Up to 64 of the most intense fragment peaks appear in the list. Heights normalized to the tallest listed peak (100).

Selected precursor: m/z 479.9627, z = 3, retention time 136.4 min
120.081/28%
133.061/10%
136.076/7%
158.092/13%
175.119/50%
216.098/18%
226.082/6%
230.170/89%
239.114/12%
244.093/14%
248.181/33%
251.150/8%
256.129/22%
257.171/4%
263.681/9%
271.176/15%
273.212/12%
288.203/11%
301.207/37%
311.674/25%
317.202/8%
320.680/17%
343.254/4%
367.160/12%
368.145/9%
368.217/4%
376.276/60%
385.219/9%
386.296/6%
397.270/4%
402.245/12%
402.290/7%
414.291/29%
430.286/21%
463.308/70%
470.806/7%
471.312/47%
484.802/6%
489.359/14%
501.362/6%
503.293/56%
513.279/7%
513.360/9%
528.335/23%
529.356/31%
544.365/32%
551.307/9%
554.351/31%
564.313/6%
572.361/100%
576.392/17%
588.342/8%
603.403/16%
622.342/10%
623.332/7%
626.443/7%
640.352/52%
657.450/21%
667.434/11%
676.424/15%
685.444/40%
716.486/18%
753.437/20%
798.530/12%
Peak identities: y1-NH3 (158.092); y1 (175.119); internal TN (216.098); whole tag (230.170); internal HT (239.114); internal LH (251.150); y2-NH3 (271.176); a1 (273.212); y2 (288.203); b1 (301.207); y5-H2O^2+ (311.674); y5^2+ (320.680); y6-H2O^2+ (368.217); y3-NH3 (385.219); a2 (386.296); y3 (402.245); b2 (414.291); b3 (471.312); y4 (503.293); a4 (544.365); b4-H2O (554.351); b4 (572.361); y5-H2O (622.342); y5-NH3 (623.332); y5 (640.352); a5 (657.450); b5-H2O (667.434); b5 (685.444); y6 (753.437); b6 (798.530)
First choice: (tmt)-ALGTLLHTNLR (very strong, 99%)
Mods: a TMT 6/10/11-plex tag on the N-terminus
Molecular formula: C61[13C]4H113N18[15N]O17
Precursor mass error: -0.3 ppm
Explained intensity: 61%
Bond coverage: 10 of 10
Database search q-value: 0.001
Order not shown by the fragments: none

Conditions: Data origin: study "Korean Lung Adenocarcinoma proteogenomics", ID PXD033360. The origin of the sample is Homo sapiens. Sample details: material: lung tissue; clinical group: never-smoker lung adenocarcinoma without EGFR or ALK alteration; extract: tryptic peptides, high-pH reversed-phase fraction, global proteome; fraction: 1. Enzyme: trypsin. Instrument and fragmentation method: Q Exactive, HCD.